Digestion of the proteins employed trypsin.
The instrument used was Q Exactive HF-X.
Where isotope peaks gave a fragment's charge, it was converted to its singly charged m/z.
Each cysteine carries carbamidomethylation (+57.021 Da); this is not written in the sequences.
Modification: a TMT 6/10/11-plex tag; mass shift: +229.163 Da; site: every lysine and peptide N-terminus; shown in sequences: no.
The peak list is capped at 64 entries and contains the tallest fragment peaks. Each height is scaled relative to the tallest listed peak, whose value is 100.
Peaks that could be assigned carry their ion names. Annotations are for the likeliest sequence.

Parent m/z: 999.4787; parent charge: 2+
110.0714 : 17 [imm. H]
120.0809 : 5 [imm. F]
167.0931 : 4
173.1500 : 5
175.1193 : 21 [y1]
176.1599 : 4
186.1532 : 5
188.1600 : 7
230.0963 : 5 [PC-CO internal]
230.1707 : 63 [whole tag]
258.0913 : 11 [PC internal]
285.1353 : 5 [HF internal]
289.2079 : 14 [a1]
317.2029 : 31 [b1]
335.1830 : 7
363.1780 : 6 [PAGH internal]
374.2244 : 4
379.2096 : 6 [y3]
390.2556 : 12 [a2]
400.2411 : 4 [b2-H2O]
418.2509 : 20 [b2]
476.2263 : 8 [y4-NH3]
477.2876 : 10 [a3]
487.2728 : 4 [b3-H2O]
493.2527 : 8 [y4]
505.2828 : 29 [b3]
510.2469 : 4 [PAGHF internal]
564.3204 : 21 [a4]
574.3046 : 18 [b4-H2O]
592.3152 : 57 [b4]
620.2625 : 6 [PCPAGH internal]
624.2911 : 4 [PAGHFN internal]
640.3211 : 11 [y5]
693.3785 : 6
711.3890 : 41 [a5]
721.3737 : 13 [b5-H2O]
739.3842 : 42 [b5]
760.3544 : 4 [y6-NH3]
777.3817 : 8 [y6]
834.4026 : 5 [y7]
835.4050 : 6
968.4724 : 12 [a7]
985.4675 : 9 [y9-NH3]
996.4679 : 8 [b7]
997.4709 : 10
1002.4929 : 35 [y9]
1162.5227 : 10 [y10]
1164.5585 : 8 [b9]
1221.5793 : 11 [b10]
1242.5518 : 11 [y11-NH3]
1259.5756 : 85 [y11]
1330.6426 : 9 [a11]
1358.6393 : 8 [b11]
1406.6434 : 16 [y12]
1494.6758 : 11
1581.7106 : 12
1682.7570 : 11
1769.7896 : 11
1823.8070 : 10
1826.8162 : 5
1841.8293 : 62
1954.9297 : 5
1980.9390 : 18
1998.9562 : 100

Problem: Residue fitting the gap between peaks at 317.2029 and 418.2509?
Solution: The difference is 101.0480, which corresponds to threonine (T), residue mass 101.0477.

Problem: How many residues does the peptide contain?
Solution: Length: 16 residues.

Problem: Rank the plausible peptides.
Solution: STSSFPCPAGHFNGFR [very high, 99%]

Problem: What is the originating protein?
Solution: Galectin-3-binding protein (LGALS3BP, Q08380), residues 555 to 570.

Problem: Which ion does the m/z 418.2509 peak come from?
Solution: m/z 418.2509 is identified as b2, representing the first 2 residues (ST), charge 1+.

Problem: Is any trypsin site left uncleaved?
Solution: No missed cleavages.

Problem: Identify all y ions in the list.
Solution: y1, y3, y4, y5, y6, y7, y9, y10, y11 and y12.